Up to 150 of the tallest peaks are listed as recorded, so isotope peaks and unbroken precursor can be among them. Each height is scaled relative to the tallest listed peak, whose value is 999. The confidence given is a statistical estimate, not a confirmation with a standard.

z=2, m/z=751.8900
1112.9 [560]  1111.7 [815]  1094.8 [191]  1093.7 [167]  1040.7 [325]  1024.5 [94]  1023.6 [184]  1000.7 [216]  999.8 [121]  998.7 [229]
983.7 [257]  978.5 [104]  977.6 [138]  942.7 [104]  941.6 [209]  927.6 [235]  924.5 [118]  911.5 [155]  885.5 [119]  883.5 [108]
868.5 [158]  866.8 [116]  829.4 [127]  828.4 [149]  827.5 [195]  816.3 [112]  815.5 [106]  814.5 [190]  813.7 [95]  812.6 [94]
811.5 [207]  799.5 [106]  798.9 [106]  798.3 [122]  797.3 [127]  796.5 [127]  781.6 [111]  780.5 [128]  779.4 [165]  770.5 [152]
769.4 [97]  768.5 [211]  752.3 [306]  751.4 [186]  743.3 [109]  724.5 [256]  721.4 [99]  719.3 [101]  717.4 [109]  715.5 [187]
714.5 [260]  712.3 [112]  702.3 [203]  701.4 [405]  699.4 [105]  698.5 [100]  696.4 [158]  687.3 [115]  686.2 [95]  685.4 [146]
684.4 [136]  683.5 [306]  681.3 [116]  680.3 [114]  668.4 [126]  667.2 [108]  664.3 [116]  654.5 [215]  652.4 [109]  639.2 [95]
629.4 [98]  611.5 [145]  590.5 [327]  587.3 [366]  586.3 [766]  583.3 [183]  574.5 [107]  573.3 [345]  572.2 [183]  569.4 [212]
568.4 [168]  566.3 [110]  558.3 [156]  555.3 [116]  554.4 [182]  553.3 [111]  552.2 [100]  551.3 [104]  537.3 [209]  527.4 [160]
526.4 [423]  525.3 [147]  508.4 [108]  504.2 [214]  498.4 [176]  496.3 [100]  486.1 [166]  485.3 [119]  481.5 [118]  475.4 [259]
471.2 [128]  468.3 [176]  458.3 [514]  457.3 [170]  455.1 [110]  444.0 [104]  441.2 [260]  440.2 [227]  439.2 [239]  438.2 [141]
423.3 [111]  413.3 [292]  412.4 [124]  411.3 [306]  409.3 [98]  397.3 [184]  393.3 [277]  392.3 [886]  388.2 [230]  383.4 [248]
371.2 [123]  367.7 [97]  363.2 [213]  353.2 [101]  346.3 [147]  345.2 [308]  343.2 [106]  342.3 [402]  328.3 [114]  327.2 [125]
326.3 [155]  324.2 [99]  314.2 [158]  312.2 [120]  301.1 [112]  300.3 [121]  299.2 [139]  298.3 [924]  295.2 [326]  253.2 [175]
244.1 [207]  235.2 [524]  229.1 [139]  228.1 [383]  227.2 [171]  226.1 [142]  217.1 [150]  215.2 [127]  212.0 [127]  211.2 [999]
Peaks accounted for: y_2+ +LY at 295.2, y_3+ +P at 392.3, y_7+ at 779.4, y_9+ +PT at 977.6, b_3+ +LAI at 298.3, b_4+ +I at 411.3, b_5+ +D at 526.4, b_7+ +PT at 724.5, b_8+ +S at 811.5, b_9+ +G at 868.5, b_11+ +DQ at 1111.7, b_5-H2O+ at 508.4, a_4+ at 383.4, a_5+ at 498.4, b_5+ isotope at 527.4, b_8+ isotope at 812.6, y_9+ isotope at 978.5
Peptide matches:
1. LAIIDPTSGDQPLY, probability 0.99
PTMs: none
Precursor error: -0.7 ppm
Neutral mass: 1501.765 Da
Specificity: one end was not made by the enzyme
Residues the ladder does not order: L1-I3, P6-T7, D10-Q11, L13-Y14

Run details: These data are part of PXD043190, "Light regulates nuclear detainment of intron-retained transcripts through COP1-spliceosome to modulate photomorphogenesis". The sample originates from Arabidopsis thaliana. The digesting enzyme was trypsin. The fragmentation method was HCD, and the measurements were made on Orbitrap Fusion. MS2 resolution: low (0.5 m/z tolerance).